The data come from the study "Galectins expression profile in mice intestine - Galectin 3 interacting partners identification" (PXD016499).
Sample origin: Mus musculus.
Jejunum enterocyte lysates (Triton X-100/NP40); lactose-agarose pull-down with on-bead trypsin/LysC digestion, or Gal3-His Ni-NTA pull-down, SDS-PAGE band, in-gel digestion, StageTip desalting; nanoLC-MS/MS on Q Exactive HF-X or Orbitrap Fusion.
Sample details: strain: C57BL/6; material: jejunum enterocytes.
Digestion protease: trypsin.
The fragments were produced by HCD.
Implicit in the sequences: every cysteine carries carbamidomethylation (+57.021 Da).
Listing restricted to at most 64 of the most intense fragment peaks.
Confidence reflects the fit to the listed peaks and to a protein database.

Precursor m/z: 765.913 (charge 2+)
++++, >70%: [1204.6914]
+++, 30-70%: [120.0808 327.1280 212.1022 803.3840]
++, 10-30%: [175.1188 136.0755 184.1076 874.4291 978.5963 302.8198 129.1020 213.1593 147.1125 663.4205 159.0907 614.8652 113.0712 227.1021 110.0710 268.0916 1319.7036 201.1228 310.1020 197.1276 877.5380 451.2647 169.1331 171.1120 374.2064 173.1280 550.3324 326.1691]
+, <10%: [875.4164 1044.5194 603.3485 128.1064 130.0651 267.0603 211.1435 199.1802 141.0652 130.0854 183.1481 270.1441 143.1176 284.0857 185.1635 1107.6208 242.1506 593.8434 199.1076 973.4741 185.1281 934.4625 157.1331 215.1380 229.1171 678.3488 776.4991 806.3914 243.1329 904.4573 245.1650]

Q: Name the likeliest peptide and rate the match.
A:
  [Delta:H(2)C(2)]-NADPETTLLVYLR (prob. 85%)
  other (prob. 15%)

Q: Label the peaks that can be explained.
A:
m/z 1204.6914: y10
m/z 327.1280: b3
m/z 212.1022: b2
m/z 175.1188: y1
m/z 136.0755: imm. Y
m/z 184.1076: a2
m/z 978.5963: y8
m/z 213.1593: internal-LV
m/z 663.4205: y5
m/z 113.0712: a1
m/z 227.1021: internal-PE
m/z 1319.7036: y11
m/z 310.1020: b3-NH3
m/z 197.1276: internal-TL-H2O
m/z 877.5380: y7
m/z 451.2647: y3
m/z 550.3324: y4
m/z 141.0652: b1
m/z 185.1635: internal-LV-CO
m/z 1107.6208: y9
m/z 593.8434: y10-H2O(2+)
m/z 199.1076: internal-PE-CO
m/z 215.1380: internal-TL
m/z 776.4991: y6

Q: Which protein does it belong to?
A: Xanthine dehydrogenase/oxidase (Xdh, Q00519), residues 22 to 34.

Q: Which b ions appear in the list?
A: b1, b2 and b3.

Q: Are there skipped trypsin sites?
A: No, none.